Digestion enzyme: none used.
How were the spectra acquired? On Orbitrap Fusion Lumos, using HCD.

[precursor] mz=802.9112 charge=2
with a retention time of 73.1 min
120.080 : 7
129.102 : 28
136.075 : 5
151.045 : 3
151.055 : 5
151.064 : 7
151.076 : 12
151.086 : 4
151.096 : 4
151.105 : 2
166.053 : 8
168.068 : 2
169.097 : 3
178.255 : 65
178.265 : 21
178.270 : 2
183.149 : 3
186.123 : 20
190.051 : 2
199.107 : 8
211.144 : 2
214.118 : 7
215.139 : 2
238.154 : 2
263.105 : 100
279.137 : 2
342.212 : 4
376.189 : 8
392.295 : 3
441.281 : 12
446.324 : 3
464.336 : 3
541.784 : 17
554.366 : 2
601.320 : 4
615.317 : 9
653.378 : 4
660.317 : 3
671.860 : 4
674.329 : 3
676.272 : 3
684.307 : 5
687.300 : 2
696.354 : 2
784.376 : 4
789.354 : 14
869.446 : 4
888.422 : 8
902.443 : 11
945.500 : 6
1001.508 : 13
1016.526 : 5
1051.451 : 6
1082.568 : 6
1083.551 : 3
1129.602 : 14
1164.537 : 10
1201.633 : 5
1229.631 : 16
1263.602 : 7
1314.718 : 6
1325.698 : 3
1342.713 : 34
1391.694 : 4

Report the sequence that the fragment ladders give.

At charge 2+, a precursor m/z of 802.9112 gives a neutral mass of 1603.808 Da.

The y series is read from the C-terminus and starts from water plus a proton (19.018):
y1 166.053: +147.035 = M(+15.99)
y2 263.105: +97.052 = P
y3 376.189: +113.084 = L/I
y5 660.317: +284.128 = tentatively F + H, order unknown
y6 789.354: +129.037 = E
y8 1051.451: +262.097 = tentatively D + F, or M + M, order unknown
y9 1164.537: +113.086 = L/I
y10 1263.602: +99.065 = V
y11 1391.694: +128.092 = K
What remains between the final y ion and the whole peptide (MH+)? 213.12 = tentatively G + R, or N + V, order unknown

Reading from the N-terminal end, the b series starts at a proton (1.007):
b2 214.118: +213.111 = tentatively G + R, or N + V, order unknown
b3 342.212: +128.094 = K
b4 441.281: +99.069 = V
b5 554.366: +113.085 = L/I
b(n) 945.500: +391.134 = a gap (residues unknown)
b(n) 1082.568: +137.068 = H
b(n) 1229.631: +147.063 = F
b(n) 1342.713: +113.082 = L/I
Subtracting water and the last b ion from MH+: 244.09 = tentatively M(+15.99) + P, order unknown

Sequence with mass gaps: [gap 213.111]KVL[gap 262.097]EHFLPM(+15.99). Leu and Ile weigh the same, so both are written L.

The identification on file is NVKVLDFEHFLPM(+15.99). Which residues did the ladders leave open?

213.111 = NV (calculated 213.111)
262.097 = DF (calculated 262.095)
Its calculated mass is 1603.807 Da, and the precursor gives 1603.808.

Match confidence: secure
Annotation: 166.05 = y1+, 263.11 = y2+, 376.19 = y3+, 660.32 = y5+, 789.35 = y6+, 1051.45 = y8+, 1164.54 = y9+, 1263.60 = y10+, 1391.69 = y11+, 696.35 = y11++, 214.12 = b2+, 342.21 = b3+, 441.28 = b4+, 554.37 = b5+, 945.50 = b8+, 1082.57 = b9+, 541.78 = b9++, 1229.63 = b10+, 615.32 = b10++, 1342.71 = b11+, 671.86 = b11++, 199.11 = y2-CH4SO+, 1325.70 = b11-NH3+, 186.12 = a2+, 1201.63 = a10+, 1314.72 = a11+, 183.15 = int LP-CO, 211.14 = int LP, 120.08 = immonium F